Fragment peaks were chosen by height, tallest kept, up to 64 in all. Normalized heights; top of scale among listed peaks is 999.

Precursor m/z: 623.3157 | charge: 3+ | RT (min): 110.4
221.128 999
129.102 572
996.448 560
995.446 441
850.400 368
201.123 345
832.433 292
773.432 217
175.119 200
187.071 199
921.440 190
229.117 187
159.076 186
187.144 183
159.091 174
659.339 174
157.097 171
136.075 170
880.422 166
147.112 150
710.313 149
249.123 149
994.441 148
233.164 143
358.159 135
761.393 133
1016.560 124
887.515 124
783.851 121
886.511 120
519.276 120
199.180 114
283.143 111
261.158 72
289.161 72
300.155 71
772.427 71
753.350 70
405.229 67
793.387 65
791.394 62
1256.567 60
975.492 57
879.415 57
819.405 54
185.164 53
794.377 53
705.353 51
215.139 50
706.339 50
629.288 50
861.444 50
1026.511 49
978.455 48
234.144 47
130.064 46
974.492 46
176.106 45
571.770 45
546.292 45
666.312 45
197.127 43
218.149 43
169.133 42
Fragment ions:
y1	175.119
y2	289.161
y4++	283.143
y5	666.312
y6	753.350
y7	850.400
y8	921.440
b6	819.405
immonium W	159.091
Peptide call: KEWFDIKAPSTFENR
Estimated confidence: 0.90
Competing matches: nothing close
Modifications: none | Formula: C86H126N22O25 | Calculated mass: 1866.9264 Da | Mass error: -0.6 ppm | Cleavages seen: 8 of 14 | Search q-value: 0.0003

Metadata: The biological source of the sample is Saccharomyces cerevisiae. Recorded for this sample: material: whole cell lysate, affinity pulldown eluate; medium: YPD; time: mid-exponential phase. Proteins were subjected to digestion with trypsin. MS instrument: Q Exactive.